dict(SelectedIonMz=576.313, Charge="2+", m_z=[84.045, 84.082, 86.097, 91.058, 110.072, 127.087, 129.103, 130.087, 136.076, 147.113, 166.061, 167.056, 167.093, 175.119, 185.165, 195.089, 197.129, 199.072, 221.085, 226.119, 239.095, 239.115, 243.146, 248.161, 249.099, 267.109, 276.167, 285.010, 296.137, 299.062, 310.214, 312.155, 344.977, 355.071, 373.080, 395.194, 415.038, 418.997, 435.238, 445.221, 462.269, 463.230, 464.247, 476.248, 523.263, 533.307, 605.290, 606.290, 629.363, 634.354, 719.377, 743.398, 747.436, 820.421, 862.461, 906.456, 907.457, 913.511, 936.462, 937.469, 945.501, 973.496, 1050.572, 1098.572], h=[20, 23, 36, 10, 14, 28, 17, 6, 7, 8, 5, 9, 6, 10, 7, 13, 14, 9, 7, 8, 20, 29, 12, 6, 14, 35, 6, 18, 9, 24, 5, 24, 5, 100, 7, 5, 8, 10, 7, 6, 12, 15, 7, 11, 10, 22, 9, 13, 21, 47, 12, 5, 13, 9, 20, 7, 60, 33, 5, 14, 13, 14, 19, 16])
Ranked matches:
* THGLNPGNLTK - 99%
Monoisotopic mass: 1150.6095 Da; Bonds covered: 6 of 10; Measured neutral mass: 1150.611 Da; Order not fixed by the main ion series: L4-N5, P6-L9
Peak annotations: immonium K-NH3 84.08, immonium L/I 86.10, immonium H 110.07, y1-H2O 129.10, y1-NH3 130.09, y1 147.11, b2 239.12, y2 248.16, b3 296.14, b5 523.26, y6 629.36, y9 913.51, y10 1050.57

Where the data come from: Organism: Enterobacter cloacae. The digestion used trypsin. The experiment used Q Exactive Plus as its mass spectrometer. These are deconvoluted peaks, so an ion of higher charge, the precursor included, can appear at its 1+ m/z.